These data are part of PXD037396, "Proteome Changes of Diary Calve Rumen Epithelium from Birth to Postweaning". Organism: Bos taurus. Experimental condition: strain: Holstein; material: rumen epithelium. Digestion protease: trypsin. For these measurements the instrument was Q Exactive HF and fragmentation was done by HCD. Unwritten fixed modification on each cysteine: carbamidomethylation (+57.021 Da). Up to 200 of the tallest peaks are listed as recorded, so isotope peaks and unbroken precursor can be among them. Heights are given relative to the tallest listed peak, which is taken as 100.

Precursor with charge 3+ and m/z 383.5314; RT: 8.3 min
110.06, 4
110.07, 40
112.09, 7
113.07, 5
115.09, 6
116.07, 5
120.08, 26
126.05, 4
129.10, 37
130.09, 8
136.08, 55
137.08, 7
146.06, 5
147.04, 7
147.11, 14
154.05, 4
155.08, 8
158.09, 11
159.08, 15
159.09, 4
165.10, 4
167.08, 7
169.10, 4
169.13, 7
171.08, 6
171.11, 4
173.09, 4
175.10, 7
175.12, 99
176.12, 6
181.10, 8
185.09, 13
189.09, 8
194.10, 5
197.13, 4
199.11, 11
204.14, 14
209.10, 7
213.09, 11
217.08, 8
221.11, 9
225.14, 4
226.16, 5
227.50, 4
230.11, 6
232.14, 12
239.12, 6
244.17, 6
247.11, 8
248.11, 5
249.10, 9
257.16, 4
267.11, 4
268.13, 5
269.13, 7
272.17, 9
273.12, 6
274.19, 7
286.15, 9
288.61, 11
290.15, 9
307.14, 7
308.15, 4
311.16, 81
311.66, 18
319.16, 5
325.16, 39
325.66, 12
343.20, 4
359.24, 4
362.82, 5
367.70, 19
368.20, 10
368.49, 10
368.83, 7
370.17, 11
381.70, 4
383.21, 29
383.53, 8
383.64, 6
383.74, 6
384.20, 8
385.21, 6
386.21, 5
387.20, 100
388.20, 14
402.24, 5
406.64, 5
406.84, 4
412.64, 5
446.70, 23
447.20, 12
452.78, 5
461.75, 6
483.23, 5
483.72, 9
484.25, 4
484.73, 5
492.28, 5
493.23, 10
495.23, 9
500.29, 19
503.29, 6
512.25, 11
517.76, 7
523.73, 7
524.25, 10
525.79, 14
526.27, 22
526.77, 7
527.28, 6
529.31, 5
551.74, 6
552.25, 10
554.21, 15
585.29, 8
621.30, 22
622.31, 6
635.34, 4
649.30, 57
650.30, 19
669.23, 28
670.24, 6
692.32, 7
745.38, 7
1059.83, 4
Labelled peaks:
- immonium H, 110.07
- immonium R-NH3, 112.09
- y1-NH3, 158.09
- y1, 175.12
- y1 13C, 176.12
- y3++, 194.10
- a2, 199.11
- y2-NH3, 273.12
- y2, 290.15
- b5++, 325.16
- b5++ 13C, 325.66
- y3-NH3, 370.17
- b6++, 381.70
- p+++, 383.53
- y3, 387.20
- y3 13C, 388.20
- y7++, 461.75
- a4, 484.25
- b4-NH3, 495.23
- y4, 500.29
- b4, 512.25
- y8-NH3++, 517.76
- y8++, 526.27
- y8++ 13C, 526.77
- b5, 649.30
- b5 13C, 650.30
- b6-NH3, 745.38
Rank 1: PEREHLPDR (99%)
Elemental formula: C48H77N17O16 | Calculated mass: 1147.5734 Da | Precursor error: -0.9 ppm | Share of listed intensity explained: 37% | Cleavages seen: 7 of 8 | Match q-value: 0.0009 | Protein match: Alpha-2-macroglobulin like 1 (A2ML1, F1MB32) | Location: 272-280 | Observed mass: 1147.572 Da | Residues whose order the peaks leave open: R3-E4